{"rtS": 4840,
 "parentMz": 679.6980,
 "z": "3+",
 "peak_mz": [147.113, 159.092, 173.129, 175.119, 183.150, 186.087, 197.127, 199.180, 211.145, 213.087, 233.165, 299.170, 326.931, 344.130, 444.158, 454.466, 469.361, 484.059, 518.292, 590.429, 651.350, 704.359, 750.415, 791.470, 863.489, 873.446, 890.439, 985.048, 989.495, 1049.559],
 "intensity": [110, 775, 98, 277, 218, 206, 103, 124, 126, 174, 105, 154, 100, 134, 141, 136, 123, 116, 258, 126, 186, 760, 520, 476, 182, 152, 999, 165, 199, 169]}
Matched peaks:
159.092: W immonium
175.119: y1
186.087: int. GQ
197.127: b2-H2O
299.170: int. LGQ
518.292: y4
651.350: b6
704.359: y6
750.415: b7
863.489: b8
890.439: y7
989.495: y8
Assignment: ITHADLVLGQVWGEITER
Confidence: 0.90
Other possibilities: none close
PTMs: none; Formula: C91H145N25O28; Share of listed intensity explained: 62%; Backbone bonds with an ion: 8 of 17; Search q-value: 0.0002; Order not shown by the fragments: I1-L6, G9-Q10, G13-E14, I15-E17

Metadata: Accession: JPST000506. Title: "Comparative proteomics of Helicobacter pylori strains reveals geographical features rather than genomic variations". Digestion: trypsin.